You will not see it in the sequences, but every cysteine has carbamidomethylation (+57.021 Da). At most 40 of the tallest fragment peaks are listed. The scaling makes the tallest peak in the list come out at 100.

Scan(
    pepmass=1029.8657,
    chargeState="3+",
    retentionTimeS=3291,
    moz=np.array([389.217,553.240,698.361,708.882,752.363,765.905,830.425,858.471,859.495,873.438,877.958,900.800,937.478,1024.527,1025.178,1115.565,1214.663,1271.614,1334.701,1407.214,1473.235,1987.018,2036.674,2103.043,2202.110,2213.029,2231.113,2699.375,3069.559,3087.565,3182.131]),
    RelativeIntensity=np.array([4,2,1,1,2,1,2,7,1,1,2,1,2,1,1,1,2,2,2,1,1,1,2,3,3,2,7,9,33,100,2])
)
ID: QFLPETAPHLEAPVEVDLDQPMADILAK
Match confidence: 0.60
Not ruled out: something unlisted (0.40)
Measured neutral mass: 3086.575 Da
Ion assignments: b3 = 389.22, b6-H2O = 698.36, b14^2 = 765.91, b15^2 = 830.43, y8 = 858.47, b17^2 = 937.48, b20^2 = 1115.57, y11 = 1214.66, b12 = 1334.70, b18 = 1987.02, y25 = 2699.38

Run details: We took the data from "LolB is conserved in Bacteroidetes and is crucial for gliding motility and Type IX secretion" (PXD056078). The specimen is from Flavobacterium johnsoniae. The digesting enzyme was trypsin. Measured on timsTOF Pro.